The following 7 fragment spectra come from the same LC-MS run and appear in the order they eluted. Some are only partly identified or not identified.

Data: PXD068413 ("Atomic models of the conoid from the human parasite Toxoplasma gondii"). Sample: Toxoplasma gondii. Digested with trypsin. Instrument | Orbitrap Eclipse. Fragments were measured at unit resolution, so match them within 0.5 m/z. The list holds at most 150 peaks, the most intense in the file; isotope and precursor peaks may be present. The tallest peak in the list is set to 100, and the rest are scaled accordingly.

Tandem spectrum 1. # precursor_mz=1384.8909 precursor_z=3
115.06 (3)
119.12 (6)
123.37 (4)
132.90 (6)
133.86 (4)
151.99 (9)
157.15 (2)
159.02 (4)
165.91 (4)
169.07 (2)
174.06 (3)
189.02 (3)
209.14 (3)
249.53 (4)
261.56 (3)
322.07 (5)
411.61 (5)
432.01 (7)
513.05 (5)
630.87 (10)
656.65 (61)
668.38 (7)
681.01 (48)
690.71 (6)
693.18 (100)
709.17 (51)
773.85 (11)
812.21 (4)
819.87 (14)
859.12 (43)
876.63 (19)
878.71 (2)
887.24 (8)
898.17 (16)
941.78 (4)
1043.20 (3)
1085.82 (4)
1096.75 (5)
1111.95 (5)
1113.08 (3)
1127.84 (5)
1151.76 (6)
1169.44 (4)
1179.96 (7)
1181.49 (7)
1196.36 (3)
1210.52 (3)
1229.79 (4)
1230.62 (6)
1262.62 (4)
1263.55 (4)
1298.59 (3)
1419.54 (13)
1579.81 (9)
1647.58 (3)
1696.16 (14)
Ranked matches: unassigned

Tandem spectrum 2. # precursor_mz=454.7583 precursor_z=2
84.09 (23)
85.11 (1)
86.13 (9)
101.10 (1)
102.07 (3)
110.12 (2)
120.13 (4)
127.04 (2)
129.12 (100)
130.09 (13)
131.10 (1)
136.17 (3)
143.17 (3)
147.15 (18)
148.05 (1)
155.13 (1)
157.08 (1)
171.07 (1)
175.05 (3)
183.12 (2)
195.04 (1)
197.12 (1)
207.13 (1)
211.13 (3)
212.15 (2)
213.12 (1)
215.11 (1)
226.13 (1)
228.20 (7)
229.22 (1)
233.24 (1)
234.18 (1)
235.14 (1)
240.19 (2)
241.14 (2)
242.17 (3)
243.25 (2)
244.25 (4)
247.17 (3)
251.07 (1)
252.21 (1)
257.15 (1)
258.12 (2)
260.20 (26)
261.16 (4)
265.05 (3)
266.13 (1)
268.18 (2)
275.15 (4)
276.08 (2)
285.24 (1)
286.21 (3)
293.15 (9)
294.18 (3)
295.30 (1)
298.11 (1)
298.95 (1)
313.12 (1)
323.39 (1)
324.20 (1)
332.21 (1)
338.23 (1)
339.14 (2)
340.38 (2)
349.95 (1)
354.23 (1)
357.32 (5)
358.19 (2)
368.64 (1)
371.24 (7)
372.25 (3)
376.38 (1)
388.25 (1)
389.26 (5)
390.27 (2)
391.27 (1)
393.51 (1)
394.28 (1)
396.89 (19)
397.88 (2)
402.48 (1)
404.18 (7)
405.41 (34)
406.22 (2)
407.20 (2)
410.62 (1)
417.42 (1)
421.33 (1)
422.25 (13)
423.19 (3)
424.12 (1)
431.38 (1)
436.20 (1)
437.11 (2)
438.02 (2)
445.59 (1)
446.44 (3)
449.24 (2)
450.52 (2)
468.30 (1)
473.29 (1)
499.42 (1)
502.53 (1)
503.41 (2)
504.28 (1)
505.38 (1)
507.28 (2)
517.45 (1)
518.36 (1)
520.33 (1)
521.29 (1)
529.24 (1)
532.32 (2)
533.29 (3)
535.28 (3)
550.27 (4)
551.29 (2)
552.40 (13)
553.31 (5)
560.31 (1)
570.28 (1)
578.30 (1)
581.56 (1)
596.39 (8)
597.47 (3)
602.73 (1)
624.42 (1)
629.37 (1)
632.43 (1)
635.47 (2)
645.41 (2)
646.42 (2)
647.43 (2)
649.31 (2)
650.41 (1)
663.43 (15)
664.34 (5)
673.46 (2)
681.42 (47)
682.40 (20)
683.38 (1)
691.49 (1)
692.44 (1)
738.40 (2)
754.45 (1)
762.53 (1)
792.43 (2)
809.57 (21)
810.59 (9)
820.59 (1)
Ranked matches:
  VKEYELK 95%
Intensity explained: 55%
Cleavages seen: 6 of 6
Annotated peaks: y1-H2O (129.12), y5 (681.42), y6++ (405.41), y2 (260.20), y6 (809.57), y5 isotope (682.40), y1 (147.15), y5-H2O (663.43), y4 (552.40), y6 isotope (810.59), imm L/I (86.13), y3-H2O (371.24), b2 (228.20), y3 (389.26), y4 isotope (553.31), b3 (357.32), imm Y (136.17), b2-NH3 (211.13), y4-NH3 (535.28), b3 isotope (358.19)

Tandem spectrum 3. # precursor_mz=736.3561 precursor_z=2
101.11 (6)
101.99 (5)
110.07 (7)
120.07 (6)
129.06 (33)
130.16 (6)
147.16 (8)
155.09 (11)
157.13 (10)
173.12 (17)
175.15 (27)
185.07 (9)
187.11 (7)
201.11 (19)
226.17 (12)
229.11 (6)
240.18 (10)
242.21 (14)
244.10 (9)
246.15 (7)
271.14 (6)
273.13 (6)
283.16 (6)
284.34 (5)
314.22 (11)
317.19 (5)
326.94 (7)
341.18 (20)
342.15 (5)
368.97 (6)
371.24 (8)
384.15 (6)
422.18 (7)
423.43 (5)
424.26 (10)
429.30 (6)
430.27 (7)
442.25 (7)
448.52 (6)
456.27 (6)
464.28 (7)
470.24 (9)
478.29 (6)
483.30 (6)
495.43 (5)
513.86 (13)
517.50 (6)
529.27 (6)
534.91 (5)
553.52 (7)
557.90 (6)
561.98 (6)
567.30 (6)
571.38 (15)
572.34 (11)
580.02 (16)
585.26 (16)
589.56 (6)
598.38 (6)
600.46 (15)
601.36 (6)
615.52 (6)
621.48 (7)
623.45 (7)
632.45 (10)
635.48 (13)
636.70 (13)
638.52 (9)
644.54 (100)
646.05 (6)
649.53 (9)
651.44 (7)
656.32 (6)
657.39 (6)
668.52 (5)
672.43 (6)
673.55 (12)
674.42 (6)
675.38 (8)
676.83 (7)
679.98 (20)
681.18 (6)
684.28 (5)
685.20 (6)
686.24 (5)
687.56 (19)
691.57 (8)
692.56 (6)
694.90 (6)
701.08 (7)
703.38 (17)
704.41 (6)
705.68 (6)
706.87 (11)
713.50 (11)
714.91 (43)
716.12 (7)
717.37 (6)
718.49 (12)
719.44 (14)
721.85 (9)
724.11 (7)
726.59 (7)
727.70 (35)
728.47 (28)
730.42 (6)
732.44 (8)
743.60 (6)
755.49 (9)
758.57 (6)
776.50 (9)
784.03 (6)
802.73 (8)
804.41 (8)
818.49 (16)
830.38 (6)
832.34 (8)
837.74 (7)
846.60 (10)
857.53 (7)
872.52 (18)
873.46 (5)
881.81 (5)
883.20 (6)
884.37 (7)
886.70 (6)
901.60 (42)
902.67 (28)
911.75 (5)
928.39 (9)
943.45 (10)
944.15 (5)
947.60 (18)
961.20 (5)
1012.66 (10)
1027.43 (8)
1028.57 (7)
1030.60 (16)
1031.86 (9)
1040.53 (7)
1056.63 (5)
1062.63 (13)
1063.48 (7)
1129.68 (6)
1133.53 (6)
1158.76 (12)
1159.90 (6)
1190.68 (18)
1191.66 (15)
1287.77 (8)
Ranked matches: unassigned

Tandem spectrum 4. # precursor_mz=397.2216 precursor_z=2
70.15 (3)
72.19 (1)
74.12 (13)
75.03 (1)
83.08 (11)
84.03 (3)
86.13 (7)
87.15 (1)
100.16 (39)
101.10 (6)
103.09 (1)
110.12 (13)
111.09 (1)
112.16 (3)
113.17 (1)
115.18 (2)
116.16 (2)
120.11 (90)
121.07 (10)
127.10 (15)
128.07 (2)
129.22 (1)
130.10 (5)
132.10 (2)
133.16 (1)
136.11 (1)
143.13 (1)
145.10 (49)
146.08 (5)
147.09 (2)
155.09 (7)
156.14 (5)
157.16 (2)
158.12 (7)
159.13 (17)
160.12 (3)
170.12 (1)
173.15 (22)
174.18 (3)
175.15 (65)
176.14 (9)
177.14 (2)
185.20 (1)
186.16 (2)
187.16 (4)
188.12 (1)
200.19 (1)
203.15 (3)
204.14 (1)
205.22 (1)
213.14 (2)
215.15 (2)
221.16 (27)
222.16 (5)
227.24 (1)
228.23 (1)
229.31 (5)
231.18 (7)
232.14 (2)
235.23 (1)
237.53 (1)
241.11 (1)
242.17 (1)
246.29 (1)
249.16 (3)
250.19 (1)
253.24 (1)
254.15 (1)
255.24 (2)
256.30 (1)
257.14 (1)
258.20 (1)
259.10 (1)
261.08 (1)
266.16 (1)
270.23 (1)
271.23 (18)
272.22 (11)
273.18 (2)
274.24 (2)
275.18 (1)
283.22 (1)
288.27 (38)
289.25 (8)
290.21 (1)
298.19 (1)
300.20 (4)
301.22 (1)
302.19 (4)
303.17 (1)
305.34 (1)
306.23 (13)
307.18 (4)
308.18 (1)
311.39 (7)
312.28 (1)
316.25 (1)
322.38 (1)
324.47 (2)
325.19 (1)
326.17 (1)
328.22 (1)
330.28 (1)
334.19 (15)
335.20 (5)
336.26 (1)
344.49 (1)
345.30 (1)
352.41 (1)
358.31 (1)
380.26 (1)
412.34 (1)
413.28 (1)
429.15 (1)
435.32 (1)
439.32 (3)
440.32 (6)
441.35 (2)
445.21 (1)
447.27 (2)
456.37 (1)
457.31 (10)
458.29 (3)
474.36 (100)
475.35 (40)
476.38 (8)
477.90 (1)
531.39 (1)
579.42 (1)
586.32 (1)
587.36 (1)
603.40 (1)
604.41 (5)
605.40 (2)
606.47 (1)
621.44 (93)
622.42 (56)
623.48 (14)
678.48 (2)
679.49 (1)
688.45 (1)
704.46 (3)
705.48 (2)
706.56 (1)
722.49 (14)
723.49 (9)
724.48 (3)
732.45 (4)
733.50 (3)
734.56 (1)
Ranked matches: unknown

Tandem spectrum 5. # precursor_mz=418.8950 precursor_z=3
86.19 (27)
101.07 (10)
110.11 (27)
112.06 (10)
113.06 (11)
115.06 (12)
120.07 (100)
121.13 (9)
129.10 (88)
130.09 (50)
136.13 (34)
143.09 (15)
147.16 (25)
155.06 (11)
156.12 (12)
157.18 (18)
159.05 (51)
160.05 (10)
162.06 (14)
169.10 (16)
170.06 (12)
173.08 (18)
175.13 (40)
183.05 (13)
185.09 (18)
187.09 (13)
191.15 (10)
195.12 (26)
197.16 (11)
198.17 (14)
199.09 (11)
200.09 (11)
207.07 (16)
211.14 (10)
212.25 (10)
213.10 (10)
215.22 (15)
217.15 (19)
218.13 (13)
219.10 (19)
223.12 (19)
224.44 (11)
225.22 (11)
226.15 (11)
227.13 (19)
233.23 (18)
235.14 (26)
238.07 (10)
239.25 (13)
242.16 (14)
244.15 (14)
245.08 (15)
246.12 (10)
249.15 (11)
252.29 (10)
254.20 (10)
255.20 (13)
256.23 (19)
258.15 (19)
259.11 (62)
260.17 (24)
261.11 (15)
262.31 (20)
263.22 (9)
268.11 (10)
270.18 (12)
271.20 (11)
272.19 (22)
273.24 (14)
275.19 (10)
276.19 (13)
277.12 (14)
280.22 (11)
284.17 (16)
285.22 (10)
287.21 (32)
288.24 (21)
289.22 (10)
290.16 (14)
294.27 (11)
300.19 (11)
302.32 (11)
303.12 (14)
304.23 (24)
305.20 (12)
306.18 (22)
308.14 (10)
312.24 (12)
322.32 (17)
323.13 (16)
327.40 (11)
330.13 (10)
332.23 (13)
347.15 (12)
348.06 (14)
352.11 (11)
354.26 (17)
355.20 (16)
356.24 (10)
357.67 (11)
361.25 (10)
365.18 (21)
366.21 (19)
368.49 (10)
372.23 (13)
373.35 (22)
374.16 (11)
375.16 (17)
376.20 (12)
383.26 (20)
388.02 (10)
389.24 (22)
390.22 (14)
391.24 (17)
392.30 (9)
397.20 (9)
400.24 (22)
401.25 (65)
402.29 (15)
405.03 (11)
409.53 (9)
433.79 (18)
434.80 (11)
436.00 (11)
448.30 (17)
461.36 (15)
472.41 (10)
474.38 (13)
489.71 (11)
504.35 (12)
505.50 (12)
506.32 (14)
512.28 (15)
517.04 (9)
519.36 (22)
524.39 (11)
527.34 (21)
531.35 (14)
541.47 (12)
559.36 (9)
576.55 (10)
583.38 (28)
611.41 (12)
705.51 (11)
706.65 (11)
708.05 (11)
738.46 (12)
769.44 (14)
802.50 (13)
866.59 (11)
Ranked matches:
  LKFPWAM(+15.99)FAK 90%
Intensity explained: 15%
Cleavages seen: 7 of 9
Annotated peaks: imm F (120.07), y1-H2O (129.10), imm W (159.05), y5 (583.38), y1 (147.16), b3 (389.24), y3 (365.18), y4 (512.28), b2 (242.16), y6 (769.44)

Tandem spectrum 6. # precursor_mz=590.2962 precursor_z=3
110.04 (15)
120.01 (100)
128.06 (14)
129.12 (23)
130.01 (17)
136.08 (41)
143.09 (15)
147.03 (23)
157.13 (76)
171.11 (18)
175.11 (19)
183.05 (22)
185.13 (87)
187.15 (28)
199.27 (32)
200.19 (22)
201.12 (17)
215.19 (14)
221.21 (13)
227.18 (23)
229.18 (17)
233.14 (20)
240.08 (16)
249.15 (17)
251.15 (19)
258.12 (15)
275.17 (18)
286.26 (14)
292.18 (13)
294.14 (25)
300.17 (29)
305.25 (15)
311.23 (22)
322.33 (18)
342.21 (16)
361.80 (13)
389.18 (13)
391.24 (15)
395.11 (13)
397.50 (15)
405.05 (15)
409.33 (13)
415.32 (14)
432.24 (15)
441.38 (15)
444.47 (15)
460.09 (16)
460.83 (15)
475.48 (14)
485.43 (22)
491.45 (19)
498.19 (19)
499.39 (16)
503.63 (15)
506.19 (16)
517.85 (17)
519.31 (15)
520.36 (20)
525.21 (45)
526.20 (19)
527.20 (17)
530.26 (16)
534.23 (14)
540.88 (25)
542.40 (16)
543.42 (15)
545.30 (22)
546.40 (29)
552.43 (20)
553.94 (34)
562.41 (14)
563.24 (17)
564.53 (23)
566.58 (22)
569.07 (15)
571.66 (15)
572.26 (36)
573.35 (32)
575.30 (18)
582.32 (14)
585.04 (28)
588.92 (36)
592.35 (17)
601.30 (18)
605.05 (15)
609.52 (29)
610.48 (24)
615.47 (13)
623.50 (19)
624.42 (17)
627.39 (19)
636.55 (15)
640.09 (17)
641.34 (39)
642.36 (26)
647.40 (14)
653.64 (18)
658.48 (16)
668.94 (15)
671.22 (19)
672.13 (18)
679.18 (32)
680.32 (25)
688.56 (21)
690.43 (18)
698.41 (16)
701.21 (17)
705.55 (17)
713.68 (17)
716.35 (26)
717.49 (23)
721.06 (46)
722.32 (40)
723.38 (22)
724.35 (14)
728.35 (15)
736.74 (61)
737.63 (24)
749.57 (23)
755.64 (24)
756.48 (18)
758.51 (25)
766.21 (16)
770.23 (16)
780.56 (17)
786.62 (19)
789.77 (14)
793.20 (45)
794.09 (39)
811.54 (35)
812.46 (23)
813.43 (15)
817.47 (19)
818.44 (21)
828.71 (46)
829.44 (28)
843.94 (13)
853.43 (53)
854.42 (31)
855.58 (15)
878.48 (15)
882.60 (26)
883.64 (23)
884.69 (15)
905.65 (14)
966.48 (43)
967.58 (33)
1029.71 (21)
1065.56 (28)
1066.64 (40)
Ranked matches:
  LAIDYQVLHDC(+57.02)FFK 99%
Intensity explained: 24%
Cleavages seen: 12 of 13
Annotated peaks: imm F (120.01), b2 (185.13), a2 (157.13), y11++ (736.74), y6 (853.43), y13++ (828.71), y12++ (793.20), y7 (966.48), imm Y (136.08), y7 isotope (967.58), y10++ (679.18), y6 isotope (854.42), y8 (1065.56), b10++ (585.04), y5 (716.35), y2 (294.14), y1 (147.03), y4 (601.30), y3 (441.38), imm H (110.04)

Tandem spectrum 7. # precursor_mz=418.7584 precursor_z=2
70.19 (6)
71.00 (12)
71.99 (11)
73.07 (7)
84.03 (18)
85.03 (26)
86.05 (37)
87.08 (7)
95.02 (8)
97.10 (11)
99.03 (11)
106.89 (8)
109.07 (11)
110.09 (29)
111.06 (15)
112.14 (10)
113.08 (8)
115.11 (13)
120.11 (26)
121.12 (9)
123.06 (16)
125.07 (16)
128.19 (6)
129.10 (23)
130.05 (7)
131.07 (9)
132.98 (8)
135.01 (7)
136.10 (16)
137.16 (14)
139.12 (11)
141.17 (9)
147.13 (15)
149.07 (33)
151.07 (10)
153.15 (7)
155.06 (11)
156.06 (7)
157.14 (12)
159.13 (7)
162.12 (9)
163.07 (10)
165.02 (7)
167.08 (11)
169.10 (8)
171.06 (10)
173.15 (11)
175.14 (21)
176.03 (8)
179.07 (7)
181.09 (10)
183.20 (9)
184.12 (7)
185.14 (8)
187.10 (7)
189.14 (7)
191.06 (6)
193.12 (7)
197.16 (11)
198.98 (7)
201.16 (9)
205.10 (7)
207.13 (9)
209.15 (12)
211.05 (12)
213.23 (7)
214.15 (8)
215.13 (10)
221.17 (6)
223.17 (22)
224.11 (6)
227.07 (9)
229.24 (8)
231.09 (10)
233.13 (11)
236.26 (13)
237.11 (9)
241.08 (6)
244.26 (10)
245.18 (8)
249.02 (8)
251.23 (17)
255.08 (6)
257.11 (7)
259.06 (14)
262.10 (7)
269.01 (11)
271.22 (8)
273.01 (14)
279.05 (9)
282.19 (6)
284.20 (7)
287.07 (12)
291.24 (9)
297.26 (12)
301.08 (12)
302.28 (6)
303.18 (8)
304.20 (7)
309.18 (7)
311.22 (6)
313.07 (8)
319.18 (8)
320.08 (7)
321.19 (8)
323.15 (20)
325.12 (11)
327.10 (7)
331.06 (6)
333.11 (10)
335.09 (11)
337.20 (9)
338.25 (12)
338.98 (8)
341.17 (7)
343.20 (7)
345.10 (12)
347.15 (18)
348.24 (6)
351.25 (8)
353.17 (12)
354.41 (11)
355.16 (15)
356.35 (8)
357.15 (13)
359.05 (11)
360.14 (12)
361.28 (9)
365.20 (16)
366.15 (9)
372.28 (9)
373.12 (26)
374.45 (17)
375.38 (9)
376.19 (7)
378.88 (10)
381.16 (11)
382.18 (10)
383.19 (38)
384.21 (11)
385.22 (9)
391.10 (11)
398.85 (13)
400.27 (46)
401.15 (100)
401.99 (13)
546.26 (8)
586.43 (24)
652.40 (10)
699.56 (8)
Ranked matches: unidentified